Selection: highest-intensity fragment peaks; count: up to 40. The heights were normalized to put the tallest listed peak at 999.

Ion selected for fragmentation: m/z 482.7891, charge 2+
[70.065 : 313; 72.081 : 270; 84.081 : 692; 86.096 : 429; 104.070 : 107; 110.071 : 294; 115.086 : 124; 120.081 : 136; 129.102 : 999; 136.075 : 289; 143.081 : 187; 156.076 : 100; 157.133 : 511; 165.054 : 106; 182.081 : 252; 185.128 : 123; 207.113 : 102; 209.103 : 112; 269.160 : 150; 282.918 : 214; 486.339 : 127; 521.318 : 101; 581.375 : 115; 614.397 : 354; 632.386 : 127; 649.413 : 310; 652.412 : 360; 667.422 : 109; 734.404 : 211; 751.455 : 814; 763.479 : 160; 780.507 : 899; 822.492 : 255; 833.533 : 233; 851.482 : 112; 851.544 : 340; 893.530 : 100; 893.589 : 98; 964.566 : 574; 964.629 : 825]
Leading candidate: AAAHQVRVL [very strong]
Formula: C42H73N15O11; Theoretical neutral mass: 963.5614 Da; Explained intensity: 32%; Bond coverage: 6 of 8; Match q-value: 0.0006; Measured neutral mass: 963.564 Da; Residues the ladder does not order: V6-R7, V8-L9
Assignments: V immonium 72.081; L/I immonium 86.096; H immonium 110.071; a2 115.086; b2 143.081; y4 486.339; y5 614.397; b7 734.404; y6 751.455; y7 822.492; y8 893.530; parent 964.566
Further peaks fit a co-eluting peptide: AIKAKIAHL, charge 2, m/z 482.82; its peaks: b2 185.128; y2 269.160; y5 581.375; y6 652.412; y7 780.507; b8 833.533; y8 893.589

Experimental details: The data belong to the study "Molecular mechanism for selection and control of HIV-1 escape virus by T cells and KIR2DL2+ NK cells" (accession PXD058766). The study covers Homo sapiens and Human immunodeficiency virus 1. Conditions of this sample: strain: CD4.221-C*12:02; material: B lymphoblastoid cells; treatment: HIV-1 NL4-3 infection; genotype: virus wild type; time: 3 days post infection; extract: HLA class I peptides (W6/32 immunoprecipitation); fraction: odd fraction pool. The analysis was done without digesting the sample with a protease. Mass spectrometer: Q Exactive HF.